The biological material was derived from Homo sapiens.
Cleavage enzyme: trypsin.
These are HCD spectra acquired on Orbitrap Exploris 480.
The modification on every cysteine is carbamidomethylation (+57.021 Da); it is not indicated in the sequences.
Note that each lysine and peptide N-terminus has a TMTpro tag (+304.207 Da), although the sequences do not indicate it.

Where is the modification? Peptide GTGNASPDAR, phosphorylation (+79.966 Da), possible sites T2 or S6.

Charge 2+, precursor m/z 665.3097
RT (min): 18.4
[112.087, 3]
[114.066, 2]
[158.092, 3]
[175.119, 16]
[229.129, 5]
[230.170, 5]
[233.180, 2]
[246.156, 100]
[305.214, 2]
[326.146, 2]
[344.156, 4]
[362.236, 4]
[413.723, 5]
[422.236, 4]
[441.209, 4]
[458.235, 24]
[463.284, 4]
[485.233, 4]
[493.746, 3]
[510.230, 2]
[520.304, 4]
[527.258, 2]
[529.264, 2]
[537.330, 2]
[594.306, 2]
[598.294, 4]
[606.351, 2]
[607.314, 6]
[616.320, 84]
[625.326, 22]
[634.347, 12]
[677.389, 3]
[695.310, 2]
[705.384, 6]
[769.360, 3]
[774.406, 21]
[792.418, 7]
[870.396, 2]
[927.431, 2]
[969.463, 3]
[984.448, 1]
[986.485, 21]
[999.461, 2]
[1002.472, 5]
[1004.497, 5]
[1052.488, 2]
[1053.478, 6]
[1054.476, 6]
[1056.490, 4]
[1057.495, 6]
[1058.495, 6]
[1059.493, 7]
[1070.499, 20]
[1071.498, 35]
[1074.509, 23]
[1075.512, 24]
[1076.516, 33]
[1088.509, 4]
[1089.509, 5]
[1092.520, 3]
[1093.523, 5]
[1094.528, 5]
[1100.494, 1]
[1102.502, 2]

Result: site S6, GTGNAS(ph)PDAR. What is seen for b3 at 520.304, b4 at 634.347 and b5 at 705.384 fits S6 and does not fit T2.

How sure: confident, 99%
Matched peaks: 246.156 [y2]; 616.320 [precursor-H3PO4++]; 458.235 [y4]; 986.485 [b8-H3PO4]; 774.406 [b6-H3PO4]; 175.119 [y1]; 634.347 [b4]; 705.384 [b5]; 229.129 [y2-NH3]; 520.304 [b3]; 598.294 [y6-H3PO4]; 362.236 [b1]; 463.284 [b2]; 441.209 [y4-NH3]; 344.156 [y3-NH3]; 158.092 [y1-NH3]; 677.389 [a5]; 112.087 [immonium R-NH3]; 769.360 [y8-H3PO4]; 527.258 [y5-H3PO4]; 305.214 [tag ion]; 606.351 [a4]